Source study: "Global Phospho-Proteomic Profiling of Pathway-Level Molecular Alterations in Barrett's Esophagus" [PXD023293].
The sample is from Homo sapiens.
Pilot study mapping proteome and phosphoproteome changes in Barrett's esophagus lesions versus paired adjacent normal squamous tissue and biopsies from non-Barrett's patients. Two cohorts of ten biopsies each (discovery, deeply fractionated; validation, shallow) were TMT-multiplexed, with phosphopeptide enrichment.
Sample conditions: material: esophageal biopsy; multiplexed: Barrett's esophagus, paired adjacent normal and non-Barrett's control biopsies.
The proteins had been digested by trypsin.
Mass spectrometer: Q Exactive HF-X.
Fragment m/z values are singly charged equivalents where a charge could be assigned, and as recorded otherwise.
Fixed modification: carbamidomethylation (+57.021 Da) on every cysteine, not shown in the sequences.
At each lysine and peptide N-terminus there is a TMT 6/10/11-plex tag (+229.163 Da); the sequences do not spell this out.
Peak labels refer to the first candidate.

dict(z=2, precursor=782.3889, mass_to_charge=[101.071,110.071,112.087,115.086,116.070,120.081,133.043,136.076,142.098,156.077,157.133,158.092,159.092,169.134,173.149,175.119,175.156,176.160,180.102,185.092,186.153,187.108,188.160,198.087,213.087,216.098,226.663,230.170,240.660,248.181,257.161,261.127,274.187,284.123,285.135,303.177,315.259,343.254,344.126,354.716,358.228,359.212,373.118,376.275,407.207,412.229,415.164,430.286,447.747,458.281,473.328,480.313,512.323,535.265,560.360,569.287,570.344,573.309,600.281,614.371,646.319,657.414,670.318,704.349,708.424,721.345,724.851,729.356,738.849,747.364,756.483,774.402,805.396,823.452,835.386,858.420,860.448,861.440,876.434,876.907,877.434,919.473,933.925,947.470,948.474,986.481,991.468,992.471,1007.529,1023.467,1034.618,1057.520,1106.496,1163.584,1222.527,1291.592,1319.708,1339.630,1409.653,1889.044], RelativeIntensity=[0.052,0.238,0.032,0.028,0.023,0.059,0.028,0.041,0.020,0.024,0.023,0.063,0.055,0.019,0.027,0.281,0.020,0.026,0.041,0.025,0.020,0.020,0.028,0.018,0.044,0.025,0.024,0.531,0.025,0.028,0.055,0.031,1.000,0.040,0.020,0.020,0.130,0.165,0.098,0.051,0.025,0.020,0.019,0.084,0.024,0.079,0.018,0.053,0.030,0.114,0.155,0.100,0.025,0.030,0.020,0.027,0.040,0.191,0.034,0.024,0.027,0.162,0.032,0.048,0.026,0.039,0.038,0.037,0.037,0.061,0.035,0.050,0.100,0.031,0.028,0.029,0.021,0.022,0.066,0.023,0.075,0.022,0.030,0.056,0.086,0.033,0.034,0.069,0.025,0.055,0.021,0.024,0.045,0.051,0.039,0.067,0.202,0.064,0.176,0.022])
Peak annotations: 112.09 R-NH3 immonium; 158.09 y1-NH3; 175.12 y1; 230.17 whole tag; 257.16 y2-NH3; 274.19 y2; 315.26 a1; 343.25 b1; 344.13 internal PMD; 415.16 internal APMD; 430.29 a2; 458.28 b2; 573.31 b3; 600.28 y5-NH3; 704.35 b4; 805.40 b5; 858.42 b6-H2O; 876.43 b6; 919.47 a7; 947.47 b7; 991.47 y9; 1106.50 y10
Sequences that fit:
1. IDDMTAAPMDVR: 0.99
Modified residues: only the fixed ones | Elemental formula: C62[13C]4H111N16[15N]O22S2 | Monoisotopic mass: 1562.7636 Da | Error: -0.2 ppm | Cleavages seen: 9 of 11 | From protein: Replication protein A 32 kDa subunit (RPA2, P15927) | Position in protein: 94-105 | Order not shown by the fragments: P8-D10